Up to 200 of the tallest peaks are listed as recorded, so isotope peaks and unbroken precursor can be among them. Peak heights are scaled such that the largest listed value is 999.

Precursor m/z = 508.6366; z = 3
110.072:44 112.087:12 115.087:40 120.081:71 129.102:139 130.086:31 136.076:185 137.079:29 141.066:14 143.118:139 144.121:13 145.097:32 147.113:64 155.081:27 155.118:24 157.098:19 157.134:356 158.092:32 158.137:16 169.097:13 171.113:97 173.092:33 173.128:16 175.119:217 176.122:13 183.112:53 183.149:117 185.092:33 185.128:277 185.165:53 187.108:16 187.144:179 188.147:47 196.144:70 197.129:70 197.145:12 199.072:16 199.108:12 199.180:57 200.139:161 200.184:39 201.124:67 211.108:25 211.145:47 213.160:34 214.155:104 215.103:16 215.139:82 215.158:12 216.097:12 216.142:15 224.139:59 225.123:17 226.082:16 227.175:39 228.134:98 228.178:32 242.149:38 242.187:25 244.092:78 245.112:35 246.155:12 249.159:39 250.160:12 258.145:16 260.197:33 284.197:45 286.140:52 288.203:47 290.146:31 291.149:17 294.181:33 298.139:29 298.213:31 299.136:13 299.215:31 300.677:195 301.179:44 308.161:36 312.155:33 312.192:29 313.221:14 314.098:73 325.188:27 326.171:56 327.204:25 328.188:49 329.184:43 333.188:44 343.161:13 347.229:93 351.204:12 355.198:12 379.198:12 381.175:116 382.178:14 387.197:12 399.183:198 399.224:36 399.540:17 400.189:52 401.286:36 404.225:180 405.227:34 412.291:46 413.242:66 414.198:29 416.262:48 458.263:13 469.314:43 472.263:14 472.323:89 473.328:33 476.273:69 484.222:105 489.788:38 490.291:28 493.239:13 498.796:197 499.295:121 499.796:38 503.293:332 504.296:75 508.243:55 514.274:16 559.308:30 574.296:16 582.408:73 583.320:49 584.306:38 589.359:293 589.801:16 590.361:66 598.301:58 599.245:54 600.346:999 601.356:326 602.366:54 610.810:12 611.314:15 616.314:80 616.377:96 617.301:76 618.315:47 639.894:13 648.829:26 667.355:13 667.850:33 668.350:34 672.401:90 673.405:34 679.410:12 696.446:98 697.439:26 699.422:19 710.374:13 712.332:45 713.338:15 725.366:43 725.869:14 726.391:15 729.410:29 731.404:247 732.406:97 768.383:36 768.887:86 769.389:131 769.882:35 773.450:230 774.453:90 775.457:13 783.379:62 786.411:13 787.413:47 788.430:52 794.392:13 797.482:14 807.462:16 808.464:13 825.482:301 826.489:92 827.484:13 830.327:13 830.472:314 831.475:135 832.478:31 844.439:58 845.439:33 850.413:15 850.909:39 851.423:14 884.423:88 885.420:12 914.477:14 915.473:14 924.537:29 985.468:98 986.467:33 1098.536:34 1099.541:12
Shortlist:
1. KLAVGINEVPSGLAR	0.98
Chemical formula: C67H118N20O20
Monoisotopic mass: 1522.8831 Da
Matched intensity: 25%
Backbone bonds with an ion: 11 of 14
Measured neutral mass: 1522.888 Da
Peak identities:
- 112.09: imm R-17
- 158.09: y1-17
- 175.12: y1
- 176.12: y1 isotope
- 228.13: internal AVG
- 242.15: internal GLA
- 242.19: b2
- 246.16: y2
- 258.15: internal SGL
- 284.20: internal LAV
- 300.68: y6^2+
- 301.18: y6^2+ isotope
- 308.16: internal EVP-18
- 313.22: b3
- 326.17: internal EVP
- 329.18: internal SGLA
- 343.16: internal NEV
- 355.20: internal PSGL
- 412.29: b4
- 413.24: b8^2+
- 414.20: internal GINE
- 416.26: y4
- 469.31: b5
- 503.29: y5
- 504.30: y5 isotope
- 583.32: y6-17
- 600.35: y6
- 679.41: b7-17
- 696.45: b7
- 797.48: a8
- 825.48: b8
- 826.49: b8 isotope

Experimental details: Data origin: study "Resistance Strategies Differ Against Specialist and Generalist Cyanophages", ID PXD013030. Conditions of this sample: organism: Synechococcus; treatment: cyanophage infection. The digesting enzyme was trypsin. Instrument used: Q Exactive. Fragmentation used: HCD.